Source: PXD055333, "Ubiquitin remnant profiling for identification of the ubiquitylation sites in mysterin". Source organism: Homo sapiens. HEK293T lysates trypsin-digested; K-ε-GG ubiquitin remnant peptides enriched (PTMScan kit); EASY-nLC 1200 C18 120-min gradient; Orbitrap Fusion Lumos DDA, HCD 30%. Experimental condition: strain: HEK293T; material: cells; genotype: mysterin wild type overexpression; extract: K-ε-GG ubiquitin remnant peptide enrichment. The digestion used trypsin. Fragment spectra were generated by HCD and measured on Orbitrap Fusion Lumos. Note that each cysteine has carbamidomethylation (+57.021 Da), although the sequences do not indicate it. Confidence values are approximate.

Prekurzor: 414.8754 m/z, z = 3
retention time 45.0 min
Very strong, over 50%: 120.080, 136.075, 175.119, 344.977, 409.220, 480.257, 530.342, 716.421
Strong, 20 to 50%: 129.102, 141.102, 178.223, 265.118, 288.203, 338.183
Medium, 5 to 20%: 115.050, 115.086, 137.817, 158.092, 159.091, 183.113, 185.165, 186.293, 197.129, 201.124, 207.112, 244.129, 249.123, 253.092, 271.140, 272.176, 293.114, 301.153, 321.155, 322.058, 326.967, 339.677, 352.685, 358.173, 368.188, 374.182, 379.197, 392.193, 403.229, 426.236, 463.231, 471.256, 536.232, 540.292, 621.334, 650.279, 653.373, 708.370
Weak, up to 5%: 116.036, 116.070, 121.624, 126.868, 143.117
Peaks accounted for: y1 +R at 175.119; y2 +Y at 338.183; y3 +A at 409.220; y4 +A at 480.257; y6 +DI at 708.370; b2 +YE at 293.114; b4 +K(+114.04)D at 650.279; y1-17 at 158.092; y2-17 at 321.155; y3-17 at 392.193; y4-17 at 463.231; a2 at 265.118; internal K(+114.04)D at 358.173; internal K(+114.04)DI at 471.256; imm. Y at 136.075
ID: YEK(+114.04)DIAAYR, very high
Modified residues: a diglycine remnant of ubiquitin on K3
Chemical formula: C55H83N15O18
Calculated mass: 1241.6041 Da
Explained intensity: 43%
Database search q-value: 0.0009
Measured neutral mass: 1241.604 Da
Stretches of unproven order: Y1-E2